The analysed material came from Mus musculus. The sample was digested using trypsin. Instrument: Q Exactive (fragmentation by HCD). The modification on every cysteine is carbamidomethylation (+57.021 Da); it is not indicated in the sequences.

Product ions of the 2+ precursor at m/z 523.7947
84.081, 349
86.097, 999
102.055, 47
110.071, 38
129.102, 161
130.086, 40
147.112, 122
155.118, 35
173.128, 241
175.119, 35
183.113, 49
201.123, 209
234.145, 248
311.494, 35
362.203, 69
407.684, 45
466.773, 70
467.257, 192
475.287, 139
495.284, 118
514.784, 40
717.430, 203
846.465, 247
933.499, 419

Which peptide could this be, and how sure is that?
LSEK[+114.0429]LQSK
Estimated probability: 99%

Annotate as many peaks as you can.
imm K-NH3 (84.081), imm L/I (86.097), imm E (102.055), y1-H2O (129.102), y1-NH3 (130.086), y1 (147.112), a2 (173.128), b2-H2O (183.113), b2 (201.123), y2 (234.145), y3 (362.203), y7 2+ (467.257), y4 (475.287), parent-H2O 2+ (514.784), y5 (717.430), y6 (846.465), y7 (933.499)

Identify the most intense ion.
It is imm L/I at m/z 86.097: the immonium ion of leucine or isoleucine.

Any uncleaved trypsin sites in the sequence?
No.

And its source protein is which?
Phosphatidylinositol 4-kinase alpha (Pi4ka, E9Q3L2), residues 465 to 472.

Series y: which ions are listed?
y1, y2, y3, y4, y5, y6 and y7.